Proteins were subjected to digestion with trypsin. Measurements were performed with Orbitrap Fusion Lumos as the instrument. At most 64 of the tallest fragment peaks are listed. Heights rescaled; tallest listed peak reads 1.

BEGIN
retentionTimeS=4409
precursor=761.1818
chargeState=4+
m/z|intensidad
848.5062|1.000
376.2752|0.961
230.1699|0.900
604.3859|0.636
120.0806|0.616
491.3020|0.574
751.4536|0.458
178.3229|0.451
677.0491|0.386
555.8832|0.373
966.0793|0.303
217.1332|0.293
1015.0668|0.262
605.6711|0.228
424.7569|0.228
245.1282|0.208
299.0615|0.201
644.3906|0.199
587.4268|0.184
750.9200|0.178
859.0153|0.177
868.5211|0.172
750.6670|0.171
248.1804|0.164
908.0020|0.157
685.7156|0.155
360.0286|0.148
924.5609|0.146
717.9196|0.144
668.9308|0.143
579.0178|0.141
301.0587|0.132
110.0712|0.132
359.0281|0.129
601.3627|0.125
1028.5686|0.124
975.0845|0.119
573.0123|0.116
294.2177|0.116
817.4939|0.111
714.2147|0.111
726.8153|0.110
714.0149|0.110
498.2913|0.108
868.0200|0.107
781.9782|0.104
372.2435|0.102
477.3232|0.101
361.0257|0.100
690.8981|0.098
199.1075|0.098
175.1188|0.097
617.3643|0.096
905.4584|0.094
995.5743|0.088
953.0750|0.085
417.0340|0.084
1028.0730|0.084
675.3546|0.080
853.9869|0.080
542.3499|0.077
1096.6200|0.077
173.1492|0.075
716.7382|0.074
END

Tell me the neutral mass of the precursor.
It is 3040.698 Da, since (m/z − 1.00728) × 4 gives that value.

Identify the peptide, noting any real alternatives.
  (tmt)-K(tmt)PK(tmt)S(ph)PEPEATLTFPFLDK(tmt)	0.99

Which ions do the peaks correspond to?
848.5062  y5
376.2752  y1
230.1699  cleaved tag
604.3859  y3
120.0806  imm(F)
491.3020  y2
751.4536  y4
555.8832  b4-H3PO4^2+
217.1332  internal FP-CO
1015.0668  b12-H2O^2+
424.7569  y5^2+
245.1282  internal FP
644.3906  b5-H2O^2+
587.4268  b1
868.5211  b10-H3PO4^2+ iso1
908.0020  b10-H2O^2+
924.5609  b11-H3PO4^2+
717.9196  b6^2+
668.9308  b6-H3PO4^2+
975.0845  b12-H3PO4^2+
294.2177  b1^2+
817.4939  b9-H3PO4^2+
498.2913  y6^2+
868.0200  b10-H3PO4^2+
781.9782  b8-H3PO4^2+
995.5743  y6
1096.6200  y7

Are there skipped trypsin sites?
No cut occurred after K3, so the count is 1.

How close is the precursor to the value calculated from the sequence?
m/z calculated: 761.1838. Resulting error: -2.6 ppm.

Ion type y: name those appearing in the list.
y1, y2, y3, y4, y5, y6 and y7.

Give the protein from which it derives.
LIM and calponin homology domains-containing protein 1 (Limch1, Q3UH68), residues 716 to 733.